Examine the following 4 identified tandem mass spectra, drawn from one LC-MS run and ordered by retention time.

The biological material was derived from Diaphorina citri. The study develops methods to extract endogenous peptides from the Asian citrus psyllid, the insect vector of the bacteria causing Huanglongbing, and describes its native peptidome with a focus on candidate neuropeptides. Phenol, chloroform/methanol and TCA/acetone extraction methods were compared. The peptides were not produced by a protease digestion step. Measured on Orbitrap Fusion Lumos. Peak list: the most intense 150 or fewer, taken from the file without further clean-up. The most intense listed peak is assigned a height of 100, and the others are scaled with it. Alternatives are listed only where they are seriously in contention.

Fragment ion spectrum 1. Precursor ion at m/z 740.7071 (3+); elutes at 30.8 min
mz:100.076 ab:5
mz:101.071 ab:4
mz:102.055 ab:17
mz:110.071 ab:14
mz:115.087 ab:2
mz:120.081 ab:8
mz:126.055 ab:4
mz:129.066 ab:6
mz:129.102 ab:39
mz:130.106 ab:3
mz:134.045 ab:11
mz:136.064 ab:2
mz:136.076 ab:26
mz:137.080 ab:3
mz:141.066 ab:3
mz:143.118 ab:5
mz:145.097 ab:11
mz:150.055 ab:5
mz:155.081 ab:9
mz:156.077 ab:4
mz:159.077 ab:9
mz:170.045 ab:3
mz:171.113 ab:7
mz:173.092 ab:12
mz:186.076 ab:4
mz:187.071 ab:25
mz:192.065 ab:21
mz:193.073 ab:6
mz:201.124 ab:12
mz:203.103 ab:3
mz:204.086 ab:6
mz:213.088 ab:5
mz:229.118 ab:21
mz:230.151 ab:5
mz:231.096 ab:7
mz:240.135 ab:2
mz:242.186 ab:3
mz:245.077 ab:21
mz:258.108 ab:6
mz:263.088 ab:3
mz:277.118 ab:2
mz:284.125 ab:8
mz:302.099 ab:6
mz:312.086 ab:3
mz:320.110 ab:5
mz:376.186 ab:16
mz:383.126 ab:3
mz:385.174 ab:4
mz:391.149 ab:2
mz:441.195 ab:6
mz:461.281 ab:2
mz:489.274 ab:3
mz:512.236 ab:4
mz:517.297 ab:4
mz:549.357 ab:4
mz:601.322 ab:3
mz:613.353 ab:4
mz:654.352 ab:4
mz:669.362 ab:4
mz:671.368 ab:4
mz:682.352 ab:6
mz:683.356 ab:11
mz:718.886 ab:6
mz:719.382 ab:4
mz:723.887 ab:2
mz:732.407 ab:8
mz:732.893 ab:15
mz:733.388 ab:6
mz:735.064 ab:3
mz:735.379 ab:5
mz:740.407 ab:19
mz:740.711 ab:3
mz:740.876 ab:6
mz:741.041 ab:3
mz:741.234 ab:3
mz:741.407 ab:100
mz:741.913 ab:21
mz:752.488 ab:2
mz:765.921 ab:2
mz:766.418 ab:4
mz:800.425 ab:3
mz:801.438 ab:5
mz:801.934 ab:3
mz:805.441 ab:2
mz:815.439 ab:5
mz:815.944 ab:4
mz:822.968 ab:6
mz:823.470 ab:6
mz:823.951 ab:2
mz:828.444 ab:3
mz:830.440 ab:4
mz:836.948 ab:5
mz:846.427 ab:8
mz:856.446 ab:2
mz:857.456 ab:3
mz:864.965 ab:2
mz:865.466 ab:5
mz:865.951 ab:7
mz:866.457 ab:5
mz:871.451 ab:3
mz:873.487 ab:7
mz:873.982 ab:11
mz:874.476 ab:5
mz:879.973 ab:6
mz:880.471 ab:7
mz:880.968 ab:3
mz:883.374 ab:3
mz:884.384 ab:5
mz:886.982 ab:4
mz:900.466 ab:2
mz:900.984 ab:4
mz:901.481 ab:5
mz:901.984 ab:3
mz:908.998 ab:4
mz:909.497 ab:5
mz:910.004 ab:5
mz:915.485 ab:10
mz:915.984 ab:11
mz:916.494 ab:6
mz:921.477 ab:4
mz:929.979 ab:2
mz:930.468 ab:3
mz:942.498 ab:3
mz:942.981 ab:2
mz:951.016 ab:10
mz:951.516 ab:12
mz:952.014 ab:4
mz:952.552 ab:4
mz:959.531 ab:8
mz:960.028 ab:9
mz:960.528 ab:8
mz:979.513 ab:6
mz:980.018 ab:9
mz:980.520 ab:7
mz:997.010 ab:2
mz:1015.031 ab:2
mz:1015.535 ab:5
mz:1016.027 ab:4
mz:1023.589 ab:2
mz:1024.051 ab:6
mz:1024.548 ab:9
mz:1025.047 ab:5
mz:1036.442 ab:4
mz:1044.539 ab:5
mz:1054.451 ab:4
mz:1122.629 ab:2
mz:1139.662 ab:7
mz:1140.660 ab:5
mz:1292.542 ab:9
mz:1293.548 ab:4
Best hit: VEFLKNDIKKEDGLEAAGED
ID confidence: confident, 99%
PTMs: none | Formula: C96H154N24O36
Fragment assignments: y1+ = 134.045, y2+ = 263.088, y3+ = 320.110, y4+ = 391.149, b2+ = 229.118, b3+ = 376.186, b4+ = 489.274, b7+ = 846.427, b8+ = 959.531, b14++ = 815.439, b15++ = 879.973, b16++ = 915.485, b17++ = 951.016, b18++ = 979.513, y2-H2O+ = 245.077, y3-H2O+ = 302.099, b8-NH3+ = 942.498, b15-NH3++ = 871.451, a2+ = 201.124, p+++ = 740.711, int AGE = 258.108, immonium E = 102.055, immonium F = 120.081, p+++ isotope = 741.041, b14++ isotope = 815.944, b15++ isotope = 880.471, b15++ 2nd isotope = 880.968, b16++ isotope = 915.984, b16++ 2nd isotope = 916.494, b17++ isotope = 951.516, b17++ 2nd isotope = 952.014, b8+ isotope = 960.528, b18++ isotope = 980.018, b18++ 2nd isotope = 980.520

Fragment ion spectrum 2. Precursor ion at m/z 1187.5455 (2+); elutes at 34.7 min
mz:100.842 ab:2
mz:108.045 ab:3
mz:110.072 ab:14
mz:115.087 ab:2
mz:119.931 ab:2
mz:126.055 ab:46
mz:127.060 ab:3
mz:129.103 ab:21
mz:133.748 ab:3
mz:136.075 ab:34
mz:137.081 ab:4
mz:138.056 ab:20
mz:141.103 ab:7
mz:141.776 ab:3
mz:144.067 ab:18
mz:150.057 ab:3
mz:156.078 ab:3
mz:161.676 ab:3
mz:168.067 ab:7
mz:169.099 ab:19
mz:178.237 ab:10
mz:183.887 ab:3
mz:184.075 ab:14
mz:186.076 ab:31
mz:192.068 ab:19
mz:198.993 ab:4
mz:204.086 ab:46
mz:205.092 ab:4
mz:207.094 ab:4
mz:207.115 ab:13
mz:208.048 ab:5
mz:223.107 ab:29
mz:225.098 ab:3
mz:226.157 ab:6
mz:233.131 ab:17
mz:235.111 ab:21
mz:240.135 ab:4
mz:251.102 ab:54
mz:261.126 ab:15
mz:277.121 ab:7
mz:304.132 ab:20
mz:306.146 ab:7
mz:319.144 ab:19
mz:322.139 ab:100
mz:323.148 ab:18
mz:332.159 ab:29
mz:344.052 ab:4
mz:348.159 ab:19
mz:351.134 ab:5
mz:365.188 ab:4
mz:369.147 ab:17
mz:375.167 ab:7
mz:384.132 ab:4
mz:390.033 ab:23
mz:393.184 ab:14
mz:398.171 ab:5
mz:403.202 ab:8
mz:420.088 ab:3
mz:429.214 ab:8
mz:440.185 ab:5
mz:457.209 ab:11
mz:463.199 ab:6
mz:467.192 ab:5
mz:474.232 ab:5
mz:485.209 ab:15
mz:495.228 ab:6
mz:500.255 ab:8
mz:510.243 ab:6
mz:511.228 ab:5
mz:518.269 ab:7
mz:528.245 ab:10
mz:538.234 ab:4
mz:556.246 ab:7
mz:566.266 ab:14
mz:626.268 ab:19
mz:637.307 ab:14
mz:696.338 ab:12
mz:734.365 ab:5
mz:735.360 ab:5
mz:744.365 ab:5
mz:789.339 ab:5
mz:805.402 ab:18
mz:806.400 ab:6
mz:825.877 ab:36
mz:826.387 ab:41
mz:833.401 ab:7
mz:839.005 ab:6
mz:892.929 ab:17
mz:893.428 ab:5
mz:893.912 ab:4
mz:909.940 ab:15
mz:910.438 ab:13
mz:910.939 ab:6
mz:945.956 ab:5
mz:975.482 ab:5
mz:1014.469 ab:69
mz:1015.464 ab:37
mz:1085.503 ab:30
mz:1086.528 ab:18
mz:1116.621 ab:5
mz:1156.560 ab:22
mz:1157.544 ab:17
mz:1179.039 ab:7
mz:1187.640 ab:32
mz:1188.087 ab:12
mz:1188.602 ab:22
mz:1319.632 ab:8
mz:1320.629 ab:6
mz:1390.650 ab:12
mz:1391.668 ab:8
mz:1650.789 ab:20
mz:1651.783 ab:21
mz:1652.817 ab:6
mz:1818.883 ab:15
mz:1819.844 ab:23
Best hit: SYAYAPAPYAYAAPKYYGSHY
ID confidence: confident, 99%
PTMs: none | Formula: C116H148N24O31
Fragment assignments: y2+ = 319.144, y4+ = 463.199, y5+ = 626.268, y6+ = 789.339, y8+ = 1014.469, y9+ = 1085.503, y10+ = 1156.560, y11+ = 1319.632, y12+ = 1390.650, y14+ = 1650.789, y14++ = 825.877, y16+ = 1818.883, y16++ = 909.940, b2+ = 251.102, b3+ = 322.139, b4+ = 485.209, b5+ = 556.246, b3-H2O+ = 304.132, b4-H2O+ = 467.192, b5-H2O+ = 538.234, a2+ = 223.107, p-NH3++ = 1179.039, int APA = 240.135, int AYA = 306.146, int AYAP = 403.202, int PYAY = 495.228, int PAPYA = 500.255, int PYAYA = 566.266, int PYAYAA = 637.307, int PKYYGS = 696.338, immonium H = 110.072, immonium Y = 136.075, immonium Y isotope = 137.081, y16++ isotope = 910.438, y16++ 2nd isotope = 910.939, y8+ isotope = 1015.464, y11+ isotope = 1320.629, y14+ isotope = 1651.783

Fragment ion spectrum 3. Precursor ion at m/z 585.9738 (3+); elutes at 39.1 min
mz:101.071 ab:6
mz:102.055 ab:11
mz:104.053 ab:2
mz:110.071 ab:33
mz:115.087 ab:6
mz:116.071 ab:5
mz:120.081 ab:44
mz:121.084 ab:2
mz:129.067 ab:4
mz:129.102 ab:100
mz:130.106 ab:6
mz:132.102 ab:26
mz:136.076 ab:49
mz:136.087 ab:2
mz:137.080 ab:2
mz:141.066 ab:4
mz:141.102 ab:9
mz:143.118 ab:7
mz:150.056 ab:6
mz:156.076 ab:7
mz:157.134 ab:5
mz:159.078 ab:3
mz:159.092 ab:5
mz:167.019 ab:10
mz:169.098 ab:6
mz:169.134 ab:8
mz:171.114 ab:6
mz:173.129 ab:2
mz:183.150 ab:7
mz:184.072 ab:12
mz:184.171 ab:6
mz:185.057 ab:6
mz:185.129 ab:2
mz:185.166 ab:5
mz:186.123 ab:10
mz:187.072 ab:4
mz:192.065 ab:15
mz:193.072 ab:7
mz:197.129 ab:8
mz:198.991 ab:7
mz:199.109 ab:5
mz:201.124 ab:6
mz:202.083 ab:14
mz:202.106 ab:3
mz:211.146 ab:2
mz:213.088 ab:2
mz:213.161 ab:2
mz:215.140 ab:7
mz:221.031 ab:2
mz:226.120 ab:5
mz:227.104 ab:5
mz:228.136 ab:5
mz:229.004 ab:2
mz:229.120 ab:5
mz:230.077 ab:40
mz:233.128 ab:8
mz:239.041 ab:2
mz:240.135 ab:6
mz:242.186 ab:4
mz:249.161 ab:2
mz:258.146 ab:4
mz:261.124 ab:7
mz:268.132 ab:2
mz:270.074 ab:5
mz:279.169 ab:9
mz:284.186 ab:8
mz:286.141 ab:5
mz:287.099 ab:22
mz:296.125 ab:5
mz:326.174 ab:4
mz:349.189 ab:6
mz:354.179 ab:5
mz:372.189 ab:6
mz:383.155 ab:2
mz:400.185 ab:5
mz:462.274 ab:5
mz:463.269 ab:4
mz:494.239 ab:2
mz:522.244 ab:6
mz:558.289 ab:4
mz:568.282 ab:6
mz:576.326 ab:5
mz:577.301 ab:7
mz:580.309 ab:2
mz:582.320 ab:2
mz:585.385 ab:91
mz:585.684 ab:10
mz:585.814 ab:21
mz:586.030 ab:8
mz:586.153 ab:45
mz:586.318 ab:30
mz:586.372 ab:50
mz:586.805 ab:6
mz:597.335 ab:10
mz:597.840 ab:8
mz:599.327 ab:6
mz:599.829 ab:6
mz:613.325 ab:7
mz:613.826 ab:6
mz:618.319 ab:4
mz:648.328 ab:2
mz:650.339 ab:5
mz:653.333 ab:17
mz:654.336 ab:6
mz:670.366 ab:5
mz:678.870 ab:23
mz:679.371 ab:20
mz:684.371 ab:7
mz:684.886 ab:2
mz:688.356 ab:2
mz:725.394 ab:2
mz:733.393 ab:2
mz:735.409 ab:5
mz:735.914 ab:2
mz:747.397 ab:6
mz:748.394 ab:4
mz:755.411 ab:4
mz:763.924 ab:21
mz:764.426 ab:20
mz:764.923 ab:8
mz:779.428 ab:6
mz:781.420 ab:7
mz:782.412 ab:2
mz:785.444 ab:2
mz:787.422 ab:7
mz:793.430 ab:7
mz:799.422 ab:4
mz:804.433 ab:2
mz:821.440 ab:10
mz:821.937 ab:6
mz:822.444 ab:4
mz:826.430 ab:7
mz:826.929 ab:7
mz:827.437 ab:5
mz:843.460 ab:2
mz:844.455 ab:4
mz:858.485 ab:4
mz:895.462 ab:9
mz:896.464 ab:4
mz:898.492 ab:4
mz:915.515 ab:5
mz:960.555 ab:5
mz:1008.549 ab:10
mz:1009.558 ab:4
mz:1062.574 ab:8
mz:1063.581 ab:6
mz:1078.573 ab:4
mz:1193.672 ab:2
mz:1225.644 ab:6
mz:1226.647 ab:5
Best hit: NDGLYGKINKPYGGFL
ID confidence: confident, 99%
PTMs: none | Formula: C82H122N20O23
Fragment assignments: y1+ = 132.102, y2+ = 279.169, y6+ = 653.333, y7+ = 781.420, y8+ = 895.462, y9+ = 1008.549, y11+ = 1193.672, y11++ = 597.335, y12++ = 678.870, y13++ = 735.409, y14++ = 763.924, y15++ = 821.440, b2+ = 230.077, b3+ = 287.099, b4+ = 400.185, y12-NH3++ = 670.366, y14-NH3++ = 755.411, b3-NH3+ = 270.074, b4-NH3+ = 383.155, a2+ = 202.083, a4+ = 372.189, int DGL = 286.141, int YGK = 349.189, int LYGK = 462.274, immonium F = 120.081, immonium Y = 136.076, immonium F isotope = 121.084, immonium Y isotope = 137.080, y11++ isotope = 597.840, y6+ isotope = 654.336, y12++ isotope = 679.371, y13++ isotope = 735.914, y14++ isotope = 764.426, y14++ 2nd isotope = 764.923, y15++ isotope = 821.937, y15++ 2nd isotope = 822.444, y8+ isotope = 896.464, y9+ isotope = 1009.558

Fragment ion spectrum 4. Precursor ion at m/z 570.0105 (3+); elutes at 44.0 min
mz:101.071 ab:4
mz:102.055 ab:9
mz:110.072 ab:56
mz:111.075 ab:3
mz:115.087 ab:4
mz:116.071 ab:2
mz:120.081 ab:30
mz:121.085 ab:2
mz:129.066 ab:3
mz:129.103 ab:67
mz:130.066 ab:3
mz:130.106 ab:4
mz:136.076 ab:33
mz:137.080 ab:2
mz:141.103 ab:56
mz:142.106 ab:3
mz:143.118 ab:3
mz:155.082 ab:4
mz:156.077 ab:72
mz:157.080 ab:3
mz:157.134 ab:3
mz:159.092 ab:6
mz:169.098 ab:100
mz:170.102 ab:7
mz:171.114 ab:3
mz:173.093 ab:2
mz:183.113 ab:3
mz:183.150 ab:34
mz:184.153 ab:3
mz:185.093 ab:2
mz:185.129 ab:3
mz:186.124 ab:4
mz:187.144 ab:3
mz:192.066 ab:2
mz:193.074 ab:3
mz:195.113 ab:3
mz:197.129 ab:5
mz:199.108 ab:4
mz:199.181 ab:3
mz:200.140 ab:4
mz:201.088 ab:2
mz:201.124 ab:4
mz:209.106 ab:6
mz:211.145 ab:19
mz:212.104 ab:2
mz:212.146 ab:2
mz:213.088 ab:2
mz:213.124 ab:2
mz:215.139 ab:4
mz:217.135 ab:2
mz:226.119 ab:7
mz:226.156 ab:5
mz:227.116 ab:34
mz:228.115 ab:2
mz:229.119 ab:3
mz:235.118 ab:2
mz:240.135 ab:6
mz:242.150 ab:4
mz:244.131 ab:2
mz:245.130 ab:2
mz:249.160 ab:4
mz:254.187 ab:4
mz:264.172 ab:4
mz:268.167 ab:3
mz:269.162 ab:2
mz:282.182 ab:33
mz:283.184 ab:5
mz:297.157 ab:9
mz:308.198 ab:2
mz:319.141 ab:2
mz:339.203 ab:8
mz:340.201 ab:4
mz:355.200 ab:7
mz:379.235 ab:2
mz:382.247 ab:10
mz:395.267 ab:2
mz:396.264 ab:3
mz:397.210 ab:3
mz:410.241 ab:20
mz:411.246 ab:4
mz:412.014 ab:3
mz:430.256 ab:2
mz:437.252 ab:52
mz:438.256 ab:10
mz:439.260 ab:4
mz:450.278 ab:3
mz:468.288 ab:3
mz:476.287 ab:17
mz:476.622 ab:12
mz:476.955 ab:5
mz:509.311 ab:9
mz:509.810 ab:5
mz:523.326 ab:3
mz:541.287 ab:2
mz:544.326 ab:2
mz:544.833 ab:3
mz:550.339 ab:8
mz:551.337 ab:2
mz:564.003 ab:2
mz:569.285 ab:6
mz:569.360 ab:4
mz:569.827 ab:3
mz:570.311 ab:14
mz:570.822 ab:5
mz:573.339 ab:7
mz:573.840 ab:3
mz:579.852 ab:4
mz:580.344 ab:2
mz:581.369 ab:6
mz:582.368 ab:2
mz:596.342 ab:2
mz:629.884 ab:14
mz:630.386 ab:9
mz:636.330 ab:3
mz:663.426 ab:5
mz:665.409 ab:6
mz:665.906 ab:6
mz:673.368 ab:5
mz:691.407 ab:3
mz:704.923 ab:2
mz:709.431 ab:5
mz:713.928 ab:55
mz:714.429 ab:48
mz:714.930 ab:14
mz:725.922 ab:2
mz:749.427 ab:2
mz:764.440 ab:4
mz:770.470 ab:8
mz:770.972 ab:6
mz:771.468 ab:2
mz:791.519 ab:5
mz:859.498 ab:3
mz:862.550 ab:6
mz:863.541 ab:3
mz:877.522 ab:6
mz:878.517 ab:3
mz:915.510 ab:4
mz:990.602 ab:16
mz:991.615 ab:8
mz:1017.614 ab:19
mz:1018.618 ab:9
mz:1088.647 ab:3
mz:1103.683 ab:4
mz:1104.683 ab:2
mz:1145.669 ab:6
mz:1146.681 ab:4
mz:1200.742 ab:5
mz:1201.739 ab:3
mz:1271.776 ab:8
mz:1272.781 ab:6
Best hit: APLPALGAPEKLIPIAH
ID confidence: confident, 99%
PTMs: none | Formula: C81H134N20O20
Fragment assignments: y1+ = 156.077, y2+ = 227.116, y3+ = 340.201, y4+ = 437.252, y5+ = 550.339, y6+ = 663.426, y7+ = 791.519, y7++ = 396.264, y9+ = 1017.614, y9++ = 509.311, y10+ = 1088.647, y10++ = 544.833, y11+ = 1145.669, y11++ = 573.339, y12++ = 629.884, y13++ = 665.409, y14++ = 713.928, y14+++ = 476.287, y15++ = 770.470, b2+ = 169.098, b3+ = 282.182, b4+ = 379.235, b5+ = 450.278, b8+ = 691.407, b12++ = 579.852, b13+ = 1271.776, y2-H2O+ = 209.106, y14-H2O++ = 704.923, b3-H2O+ = 264.172, a2+ = 141.103, a3+ = 254.187, p-H2O+++ = 564.003, int GA-CO = 101.071, int GA = 129.066, int LG-CO = 143.118, int AL-CO = 157.134, int LG = 171.114, int PL-CO = 183.150, int AL = 185.129, int PL = 211.145, int GAP = 226.119, int ALG = 242.150, int PLP = 308.198, int PALG = 339.203, int PEK = 355.200, int LPAL = 395.267, int PALGA = 410.241, int PEKLI = 581.369, immonium E = 102.055, immonium H = 110.072, immonium H isotope = 111.075, a2+ isotope = 142.106, y1+ isotope = 157.080, b2+ isotope = 170.102, int PL-CO isotope = 184.153, int PL isotope = 212.146, b3+ isotope = 283.184, int PALGA isotope = 411.246, y4+ isotope = 438.256, y4+ 2nd isotope = 439.260, y14+++ isotope = 476.622, y14+++ 2nd isotope = 476.955, y9++ isotope = 509.810, y5+ isotope = 551.337, y11++ isotope = 573.840, int PEKLI isotope = 582.368, y12++ isotope = 630.386, y13++ isotope = 665.906, y14++ isotope = 714.429, y14++ 2nd isotope = 714.930, y15++ isotope = 770.972, y15++ 2nd isotope = 771.468, y9+ isotope = 1018.618, y11+ isotope = 1146.681, b13+ isotope = 1272.781